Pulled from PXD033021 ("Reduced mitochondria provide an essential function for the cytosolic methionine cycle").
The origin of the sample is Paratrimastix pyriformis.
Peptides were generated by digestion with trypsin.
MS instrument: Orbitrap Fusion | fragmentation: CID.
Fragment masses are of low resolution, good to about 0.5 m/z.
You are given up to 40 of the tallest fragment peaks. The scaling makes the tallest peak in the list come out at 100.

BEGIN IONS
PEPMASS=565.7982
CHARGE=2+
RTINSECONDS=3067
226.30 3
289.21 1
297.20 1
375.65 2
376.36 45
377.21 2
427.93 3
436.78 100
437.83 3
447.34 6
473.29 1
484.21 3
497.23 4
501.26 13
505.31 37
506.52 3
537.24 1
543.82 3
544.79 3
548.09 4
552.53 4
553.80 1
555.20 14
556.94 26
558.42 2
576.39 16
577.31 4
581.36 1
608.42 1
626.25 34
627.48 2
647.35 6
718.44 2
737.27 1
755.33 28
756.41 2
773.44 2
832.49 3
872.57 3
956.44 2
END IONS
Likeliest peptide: [Acetyl]-SEPQAAEK[TMT6plex]
ID confidence: 99%
Lower-ranked matches: -
Modifications: acetylation on the N-terminus and a TMT 6/10/11-plex tag on K8
Formula: C45[13C]4H80N11[15N]O18
Calculated monoisotopic mass: 1129.5818 Da
Bonds covered: 6 of 7
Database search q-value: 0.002
From protein: Histone H2B (PAPYR_3997, A0ABQ8UJD0)
Position in protein: 2-9
Taxon: Paratrimastix pyriformis
Precursor neutral mass: 1129.582 Da
Stretches of unproven order: P3-Q4
Explained peaks:
m/z 376.36: y1
m/z 377.21: y1 iso1
m/z 436.78: y6++
m/z 484.21: b4
m/z 501.26: y7++
m/z 505.31: y2
m/z 537.24: b5-H2O
m/z 555.20: b5
m/z 556.94: precursor-H2O++
m/z 576.39: y3
m/z 577.31: y3 iso1
m/z 626.25: b6
m/z 647.35: y4
m/z 737.27: b7-H2O
m/z 755.33: b7
m/z 756.41: b7 iso1
m/z 872.57: y6